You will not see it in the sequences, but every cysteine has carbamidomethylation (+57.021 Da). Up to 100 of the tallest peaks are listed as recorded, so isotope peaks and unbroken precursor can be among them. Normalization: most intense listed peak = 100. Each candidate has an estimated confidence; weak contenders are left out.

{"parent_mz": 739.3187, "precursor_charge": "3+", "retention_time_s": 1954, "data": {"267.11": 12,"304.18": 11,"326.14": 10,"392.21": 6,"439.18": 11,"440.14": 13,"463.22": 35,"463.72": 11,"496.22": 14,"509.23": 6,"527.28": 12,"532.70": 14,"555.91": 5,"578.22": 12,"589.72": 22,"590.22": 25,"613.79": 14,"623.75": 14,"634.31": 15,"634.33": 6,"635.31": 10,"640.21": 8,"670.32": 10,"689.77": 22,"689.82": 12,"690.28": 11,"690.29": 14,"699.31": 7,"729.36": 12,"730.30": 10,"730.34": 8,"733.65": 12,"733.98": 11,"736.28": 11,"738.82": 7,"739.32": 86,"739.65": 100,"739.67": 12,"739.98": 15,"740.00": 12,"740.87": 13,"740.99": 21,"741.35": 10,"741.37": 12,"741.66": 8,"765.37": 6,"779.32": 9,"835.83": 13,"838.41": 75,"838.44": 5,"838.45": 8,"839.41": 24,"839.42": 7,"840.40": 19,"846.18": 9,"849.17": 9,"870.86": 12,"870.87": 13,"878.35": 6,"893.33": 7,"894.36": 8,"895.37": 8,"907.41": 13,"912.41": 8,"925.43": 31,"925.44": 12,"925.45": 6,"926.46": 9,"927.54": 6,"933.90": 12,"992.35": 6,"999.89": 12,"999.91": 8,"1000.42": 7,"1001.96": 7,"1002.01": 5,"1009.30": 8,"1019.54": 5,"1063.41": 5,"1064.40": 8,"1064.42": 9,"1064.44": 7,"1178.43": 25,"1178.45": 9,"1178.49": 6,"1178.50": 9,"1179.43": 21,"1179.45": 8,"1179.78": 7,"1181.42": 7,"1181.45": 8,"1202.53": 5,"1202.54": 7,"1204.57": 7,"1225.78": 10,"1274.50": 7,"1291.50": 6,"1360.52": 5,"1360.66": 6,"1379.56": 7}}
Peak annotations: y6 670.32, y7 +A 741.35, y8 +P 838.41, y9 +S 925.44, y9²⁺ 463.22, b2 +RF 304.18, b5 +SGW 634.31, b6²⁺ +Y[Phospho] 439.18, b8 +DA 1063.41, b9 +D 1178.43, b9²⁺ 589.72, b10 +L 1291.50, b11²⁺ +S 689.77, b15²⁺ 870.86, b17²⁺ +EE 999.91, b10-NH3 1274.50, b11-H2O 1360.52, precursor-NH3³⁺ 733.65, precursor³⁺ 739.32, y9²⁺ isotope 463.72, b9²⁺ isotope 590.22, precursor-NH3³⁺ isotope 733.98, precursor³⁺ isotope 739.65, precursor³⁺ 2nd isotope 739.98, y8 isotope 839.41
Ranked matches:
1. RFSGWY[Phospho]DADLSPAGHEEAK (prob. 99%)
PTMs: phosphorylation on Y6
Molecular formula: C95H135N26O34P
Share of listed intensity explained: 44%
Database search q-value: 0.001
Specificity: one end was not made by the enzyme
Stretches of unproven order: R1-F2, S3-W5, D7-A8, G14-H15, A18-K19

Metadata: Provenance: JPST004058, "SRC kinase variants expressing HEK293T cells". Sample from Homo sapiens. Conditions of this sample: strain: HEK293T; material: cell lysate; extract: TiO2 phosphopeptide enrichment. Peptides were generated by digestion with trypsin.